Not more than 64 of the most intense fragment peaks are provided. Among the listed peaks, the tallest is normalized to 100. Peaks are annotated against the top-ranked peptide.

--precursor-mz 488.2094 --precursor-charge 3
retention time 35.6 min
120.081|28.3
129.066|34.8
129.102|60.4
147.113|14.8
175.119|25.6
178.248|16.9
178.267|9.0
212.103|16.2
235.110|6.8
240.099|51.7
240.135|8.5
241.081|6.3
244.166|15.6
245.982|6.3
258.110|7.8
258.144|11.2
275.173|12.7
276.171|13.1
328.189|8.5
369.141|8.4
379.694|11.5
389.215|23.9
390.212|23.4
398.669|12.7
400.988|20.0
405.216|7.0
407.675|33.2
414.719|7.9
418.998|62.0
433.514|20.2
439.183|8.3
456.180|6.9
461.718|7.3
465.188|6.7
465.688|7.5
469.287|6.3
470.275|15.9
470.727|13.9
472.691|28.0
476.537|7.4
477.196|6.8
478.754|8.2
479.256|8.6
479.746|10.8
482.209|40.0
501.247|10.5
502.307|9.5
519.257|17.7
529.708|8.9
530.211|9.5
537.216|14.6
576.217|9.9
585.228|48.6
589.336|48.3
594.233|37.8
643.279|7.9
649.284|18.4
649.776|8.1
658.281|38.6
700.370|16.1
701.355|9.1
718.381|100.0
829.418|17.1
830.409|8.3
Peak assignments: 175.119 -> y1, 390.212 -> y3, 519.257 -> y4, 407.675 -> y6 2+, 465.188 -> y7 2+, 529.708 -> y8 2+, 594.233 -> y9 2+, 658.281 -> y10 2+, 276.171 -> b2, 405.216 -> b3, 649.284 -> b5, 472.691 -> b7 2+, 537.216 -> b8 2+, 501.247 -> y4-H2O, 398.669 -> y6-H2O 2+, 456.180 -> y7-H2O 2+, 585.228 -> y9-H2O 2+, 482.209 -> p-H2O 3+, 120.081 -> Imm-F, 465.688 -> y7 2+ M+1, 530.211 -> y8 2+ M+1
Candidates:
- FKEEDEKESQR and a calcium ion in place of two protons (+37.947 Da), position not fixed by the fragments, 0.90

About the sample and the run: Sample conditions: organism: Saccharomyces cerevisiae. Protease for the digest: trypsin. Fragmentation was carried out by HCD.